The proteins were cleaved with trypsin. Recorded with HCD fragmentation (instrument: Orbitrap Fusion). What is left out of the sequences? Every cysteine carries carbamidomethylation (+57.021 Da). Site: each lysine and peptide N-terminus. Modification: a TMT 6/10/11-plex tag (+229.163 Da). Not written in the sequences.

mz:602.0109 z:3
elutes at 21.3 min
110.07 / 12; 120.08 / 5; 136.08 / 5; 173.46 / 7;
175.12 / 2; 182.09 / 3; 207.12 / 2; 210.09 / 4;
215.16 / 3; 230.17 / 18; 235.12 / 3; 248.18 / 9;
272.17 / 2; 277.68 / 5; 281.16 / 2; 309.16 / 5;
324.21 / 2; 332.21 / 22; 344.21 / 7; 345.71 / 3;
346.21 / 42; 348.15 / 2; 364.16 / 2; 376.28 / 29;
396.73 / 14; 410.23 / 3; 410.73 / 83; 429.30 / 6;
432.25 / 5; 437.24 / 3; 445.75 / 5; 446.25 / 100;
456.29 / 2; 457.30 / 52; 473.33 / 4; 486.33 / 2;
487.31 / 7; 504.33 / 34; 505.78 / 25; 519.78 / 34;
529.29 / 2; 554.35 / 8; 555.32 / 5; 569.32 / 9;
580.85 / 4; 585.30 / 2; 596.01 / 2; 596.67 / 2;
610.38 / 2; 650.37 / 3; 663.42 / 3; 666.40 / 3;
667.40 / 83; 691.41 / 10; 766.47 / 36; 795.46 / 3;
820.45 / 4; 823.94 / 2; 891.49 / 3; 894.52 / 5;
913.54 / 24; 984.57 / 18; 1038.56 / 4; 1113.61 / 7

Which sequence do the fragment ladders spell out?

The precursor ion (m/z 602.0109, charge 3+) has a neutral mass of 1803.011 Da.

y ions: C-terminus first, starting mass water plus a proton (19.018):
y1 376.28: +357.26 = K(+229.16)
y2 504.33: +128.05 = Q
y3 667.40: +163.07 = Y
y4 766.47: +99.07 = V
y5 913.54: +147.07 = F
y6 984.57: +71.03 = A
y7 1113.61: +129.04 = E
From the last y ion to the whole peptide (MH+): 690.41 = an unresolved gap

b ladder as read from the N-terminus, with a proton (1.007) as the base:
b1 344.21: +343.20 = N with the terminal +229.16
b2 457.30: +113.09 = L/I
b3 554.35: +97.05 = P
b4 691.41: +137.06 = H
b5 820.45: +129.04 = E
b6 891.49: +71.04 = A
b7 1038.56: +147.07 = F

So the match is NIPHEAFVYQK, and its mass works out to 1803.008 Da. Note that the steps do not separate L from I.

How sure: high, 99%
Ion assignments:
- 110.07: Imm-H
- 120.08: Imm-F
- 136.08: Imm-Y
- 207.12: int(PH-CO)
- 230.17: whole tag
- 235.12: int(PH)
- 344.21: b1
- 346.21: b4++
- 348.15: int(EAF)
- 364.16: int(PHE)
- 376.28: y1
- 410.73: b5++
- 429.30: a2
- 437.24: b6-H2O++
- 446.25: b6++
- 457.30: b2
- 486.33: y2-H2O
- 487.31: y2-NH3
- 504.33: y2
- 519.78: b7++
- 554.35: b3
- 569.32: b8++
- 596.01: precursor-H2O+++
- 650.37: y3-NH3
- 663.42: a4
- 667.40: y3
- 691.41: b4
- 766.47: y4
- 820.45: b5
- 891.49: b6
- 913.54: y5
- 984.57: y6
- 1038.56: b7
- 1113.61: y7